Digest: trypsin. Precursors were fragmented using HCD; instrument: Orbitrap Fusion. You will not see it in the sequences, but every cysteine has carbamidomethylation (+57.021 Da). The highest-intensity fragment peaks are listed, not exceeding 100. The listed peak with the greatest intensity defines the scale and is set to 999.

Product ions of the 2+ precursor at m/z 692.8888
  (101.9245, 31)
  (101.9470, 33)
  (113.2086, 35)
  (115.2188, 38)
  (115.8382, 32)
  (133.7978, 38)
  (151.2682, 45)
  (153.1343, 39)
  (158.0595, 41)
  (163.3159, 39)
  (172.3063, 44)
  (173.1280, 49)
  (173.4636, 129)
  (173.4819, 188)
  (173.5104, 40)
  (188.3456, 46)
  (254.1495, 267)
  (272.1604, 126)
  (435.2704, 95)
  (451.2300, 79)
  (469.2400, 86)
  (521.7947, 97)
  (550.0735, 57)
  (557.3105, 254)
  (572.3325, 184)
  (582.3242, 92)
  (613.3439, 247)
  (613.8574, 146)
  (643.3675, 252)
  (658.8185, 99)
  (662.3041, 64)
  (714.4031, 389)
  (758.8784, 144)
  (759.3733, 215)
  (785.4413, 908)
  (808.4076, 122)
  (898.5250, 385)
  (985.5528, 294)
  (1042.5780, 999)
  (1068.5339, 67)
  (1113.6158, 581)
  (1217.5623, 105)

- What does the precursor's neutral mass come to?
  In daltons, 1383.763, from (m/z − 1.00728) × 2.

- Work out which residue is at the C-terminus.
  Arginine (R)

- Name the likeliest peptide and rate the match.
  ASIAGSIAAAHFIR
ID confidence: 99%
Lower-ranked matches: none found

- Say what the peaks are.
  b3-H2O = 254.15, b3 = 272.16, y3 = 435.27, b6-H2O = 469.24, y10²⁺ = 521.79, y11²⁺ = 557.31, y4 = 572.33, b7-H2O = 582.32, y12²⁺ = 613.86, y5 = 643.37, y6 = 714.40, y7 = 785.44, y8 = 898.53, y9 = 985.55, y10 = 1042.58, y11 = 1113.62

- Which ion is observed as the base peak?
  That peak, m/z 1042.5780, is y10: the last 10 residues (GSIAAAHFIR), charge 1+.

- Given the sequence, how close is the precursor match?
  The expected m/z is 692.8884, making the error +0.6 ppm.